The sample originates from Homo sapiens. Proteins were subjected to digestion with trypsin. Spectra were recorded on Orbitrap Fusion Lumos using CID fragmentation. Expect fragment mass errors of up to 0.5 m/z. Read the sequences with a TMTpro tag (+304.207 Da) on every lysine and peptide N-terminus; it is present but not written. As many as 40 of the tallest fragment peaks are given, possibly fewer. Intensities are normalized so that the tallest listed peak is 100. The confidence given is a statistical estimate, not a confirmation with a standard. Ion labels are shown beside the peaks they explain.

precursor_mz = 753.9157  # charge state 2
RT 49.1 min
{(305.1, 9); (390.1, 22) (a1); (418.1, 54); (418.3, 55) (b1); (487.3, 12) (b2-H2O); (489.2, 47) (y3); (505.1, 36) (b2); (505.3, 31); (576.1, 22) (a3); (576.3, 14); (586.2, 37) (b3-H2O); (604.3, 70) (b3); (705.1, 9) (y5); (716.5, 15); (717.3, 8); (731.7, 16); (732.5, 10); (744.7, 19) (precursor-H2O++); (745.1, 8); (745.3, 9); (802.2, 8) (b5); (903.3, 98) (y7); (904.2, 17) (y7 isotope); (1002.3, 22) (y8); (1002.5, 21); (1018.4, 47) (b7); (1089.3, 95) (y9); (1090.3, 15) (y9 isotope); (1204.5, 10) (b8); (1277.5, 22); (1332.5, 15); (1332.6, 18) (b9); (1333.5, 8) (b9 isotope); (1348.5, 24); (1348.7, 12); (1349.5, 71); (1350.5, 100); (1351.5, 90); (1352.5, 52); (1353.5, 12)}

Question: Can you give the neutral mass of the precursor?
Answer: Take the m/z, subtract 1.00728, multiply what remains by 2, and you get 1505.817 Da.

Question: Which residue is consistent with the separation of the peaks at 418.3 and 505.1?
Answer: A difference of 86.8 is observed; it matches serine (S), residue mass 87.0.

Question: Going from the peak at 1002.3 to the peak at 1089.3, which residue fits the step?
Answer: Difference 87.0, in line with serine (S) (residue mass 87.0).

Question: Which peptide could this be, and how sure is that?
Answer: LSVPTSEWQR [99%]

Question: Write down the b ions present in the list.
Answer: b1, b2, b3, b5, b7, b8 and b9.

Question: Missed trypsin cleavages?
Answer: Missed cleavages: none.